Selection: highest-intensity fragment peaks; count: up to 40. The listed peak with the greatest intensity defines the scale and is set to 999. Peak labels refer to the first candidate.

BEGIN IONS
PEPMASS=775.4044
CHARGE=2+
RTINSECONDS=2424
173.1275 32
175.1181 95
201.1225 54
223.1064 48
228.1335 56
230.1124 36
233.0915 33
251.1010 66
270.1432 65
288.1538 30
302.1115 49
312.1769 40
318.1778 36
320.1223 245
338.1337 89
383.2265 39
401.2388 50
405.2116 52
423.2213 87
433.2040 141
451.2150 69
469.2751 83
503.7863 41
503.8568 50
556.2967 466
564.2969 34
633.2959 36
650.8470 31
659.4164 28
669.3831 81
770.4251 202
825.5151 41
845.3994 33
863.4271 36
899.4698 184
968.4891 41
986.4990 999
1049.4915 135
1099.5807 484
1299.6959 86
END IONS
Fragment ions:
y1 +R: 175.1181
y2 +H: 312.1769
y4 +PF: 556.2967
y5 +I: 669.3831
y6 +T: 770.4251
y7 +E: 899.4698
y8 +S: 986.4990
y9 +I: 1099.5807
y11 +SL: 1299.6959
b2 +YS: 251.1010
b3 +S: 338.1337
b4 +L: 451.2150
b5 +I: 564.2969
y8-18: 968.4891
b2-18: 233.0915
b3-18: 320.1223
b4-18: 433.2040
a2: 223.1064
a4: 423.2213
int(SL-28): 173.1275
int(SL): 201.1225
int(SSL-18): 270.1432
int(SSL): 288.1538
int(SSLI): 401.2388
Peptide: YSSLISETIPFHR (confident)
Elemental formula: C71H108N18O21
Monoisotopic mass: 1548.7936 Da
Intensity explained: 83%
Cleavages seen: 10 of 12
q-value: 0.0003
Measured neutral mass: 1548.794 Da
Stretches of unproven order: Y1-S2, P10-F11

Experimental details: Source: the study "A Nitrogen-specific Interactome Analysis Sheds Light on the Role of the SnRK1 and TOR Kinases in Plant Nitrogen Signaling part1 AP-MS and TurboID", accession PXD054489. The sample was prepared from Arabidopsis thaliana. Digestion: trypsin. Acquisition instrument: Q Exactive.